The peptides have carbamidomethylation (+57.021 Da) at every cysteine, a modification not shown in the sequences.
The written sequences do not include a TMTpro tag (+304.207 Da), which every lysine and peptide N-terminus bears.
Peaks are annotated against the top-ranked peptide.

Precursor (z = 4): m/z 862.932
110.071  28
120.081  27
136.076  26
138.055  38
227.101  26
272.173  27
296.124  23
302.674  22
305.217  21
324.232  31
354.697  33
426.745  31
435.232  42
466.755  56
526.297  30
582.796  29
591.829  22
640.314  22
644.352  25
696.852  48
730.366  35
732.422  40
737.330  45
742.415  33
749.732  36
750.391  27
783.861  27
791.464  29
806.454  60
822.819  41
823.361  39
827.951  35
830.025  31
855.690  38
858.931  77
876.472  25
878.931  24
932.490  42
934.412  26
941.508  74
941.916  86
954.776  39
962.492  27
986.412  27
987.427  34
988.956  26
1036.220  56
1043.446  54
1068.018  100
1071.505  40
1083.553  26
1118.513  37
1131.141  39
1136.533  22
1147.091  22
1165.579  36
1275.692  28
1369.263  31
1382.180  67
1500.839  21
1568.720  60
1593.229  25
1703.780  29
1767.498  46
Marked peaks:
272.173 y2
435.232 y3
823.361 y7
986.412 y8
1043.446 y9
1568.720 y14
732.422 b4
1165.579 b8
827.951 b10 2+
876.472 b11 2+
1147.091 b16 2+
932.490 b12-NH3 2+
120.081 immonium F
136.076 immonium Y
Best match: VQAENDFGKGPEPESVIGYSGEDYPR
Match probability: 90%
Chemical formula: C140[13C]14H232N34[15N]4O51
Intensity explained: 21%
Bond coverage: 11 of 25
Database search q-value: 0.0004
From protein: Neurofascin (NFASC, O94856)
Species: Homo sapiens
Neutral mass: 3447.699 Da

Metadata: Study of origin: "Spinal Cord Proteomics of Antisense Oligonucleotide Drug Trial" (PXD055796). The sample derives from Homo sapiens. Conditions of this sample: run type: fraction series; material: spinal cord tissue; extract: high-pH reversed-phase peptide fraction; fraction: 58. Enzyme used for proteolysis: trypsin. Instrument: Orbitrap Astral (fragmentation by HCD).